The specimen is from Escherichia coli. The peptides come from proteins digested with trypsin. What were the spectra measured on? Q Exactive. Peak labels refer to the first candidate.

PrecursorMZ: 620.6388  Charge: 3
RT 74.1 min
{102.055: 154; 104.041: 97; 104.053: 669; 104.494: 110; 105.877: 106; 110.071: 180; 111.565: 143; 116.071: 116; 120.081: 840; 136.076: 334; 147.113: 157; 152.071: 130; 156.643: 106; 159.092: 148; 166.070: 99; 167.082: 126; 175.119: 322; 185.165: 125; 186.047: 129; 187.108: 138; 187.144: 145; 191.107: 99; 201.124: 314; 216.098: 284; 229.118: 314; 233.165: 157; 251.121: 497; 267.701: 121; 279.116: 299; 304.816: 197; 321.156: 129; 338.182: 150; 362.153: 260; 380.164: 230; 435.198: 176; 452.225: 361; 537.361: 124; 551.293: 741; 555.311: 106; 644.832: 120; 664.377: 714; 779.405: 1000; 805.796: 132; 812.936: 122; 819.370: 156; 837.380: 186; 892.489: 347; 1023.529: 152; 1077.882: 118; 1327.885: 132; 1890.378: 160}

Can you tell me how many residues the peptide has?
The peptide is 15 residues long.

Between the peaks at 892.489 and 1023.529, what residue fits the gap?
Difference 131.040, in line with methionine (M) (residue mass 131.040).

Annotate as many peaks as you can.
{"102.055": "immonium E", "104.053": "immonium M", "120.081": "immonium F", "136.076": "immonium Y", "175.119": "y1", "201.124": "internal-LS", "216.098": "internal-SQ", "229.118": "internal-LD", "251.121": "a2", "279.116": "b2", "321.156": "y2-NH3", "338.182": "y2", "362.153": "b3-H2O", "380.164": "b3", "435.198": "y3-NH3", "452.225": "y3", "551.293": "y4", "664.377": "y5", "779.405": "y6", "819.370": "b7-H2O", "837.380": "b7", "892.489": "y7", "1023.529": "y8"}

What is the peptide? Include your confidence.
MFTLSQEMLDIVNYR
Match confidence: high

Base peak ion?
m/z 779.405, ion y6, the last 6 residues (DIVNYR), charge 1+.

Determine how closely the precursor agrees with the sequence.
The calculated m/z is 620.6392, so the error is -0.6 ppm.